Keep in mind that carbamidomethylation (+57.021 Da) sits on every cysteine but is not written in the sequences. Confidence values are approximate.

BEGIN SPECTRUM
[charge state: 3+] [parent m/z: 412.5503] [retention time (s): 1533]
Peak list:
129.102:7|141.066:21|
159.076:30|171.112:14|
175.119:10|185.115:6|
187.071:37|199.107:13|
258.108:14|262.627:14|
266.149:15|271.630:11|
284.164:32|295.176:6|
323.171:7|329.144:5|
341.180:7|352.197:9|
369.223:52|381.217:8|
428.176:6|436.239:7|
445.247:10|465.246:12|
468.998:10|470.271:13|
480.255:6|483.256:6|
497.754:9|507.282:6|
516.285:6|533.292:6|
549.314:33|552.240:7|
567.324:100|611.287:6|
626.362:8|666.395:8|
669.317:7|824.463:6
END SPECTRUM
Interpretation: GEAAGSPVPTPPR (0.99)
Chemical formula: C53H86N16O18; Theoretical neutral mass: 1234.6306 Da; Share of listed intensity explained: 70%; From protein: Bcl-2-like protein 12 (BCL2L12, Q9HB09); Protein positions: 24-36; Organism: Homo sapiens; Observed mass: 1234.629 Da; Order not shown by the fragments: G1-E2, G5-P7
Ion assignments: 175.119 (y(1)); 369.223 (y(3)); 185.115 (y(3) 2+); 470.271 (y(4)); 567.324 (y(5)); 284.164 (y(5) 2+); 666.395 (y(6)); 187.071 (b(2)); 258.108 (b(3)); 329.144 (b(4)); 669.317 (b(8)); 352.197 (y(3)-NH3); 549.314 (y(5)-H2O); 445.247 (y(9)-H2O 2+); 516.285 (y(11)-H2O 2+); 552.240 (b(7)-H2O); 159.076 (a(2)); 171.112 (internal PT-CO); 199.107 (internal PT); 341.180 (internal GSPV)

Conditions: Organism: Homo sapiens. The peptides come from proteins digested with trypsin. Method used for fragmentation: HCD.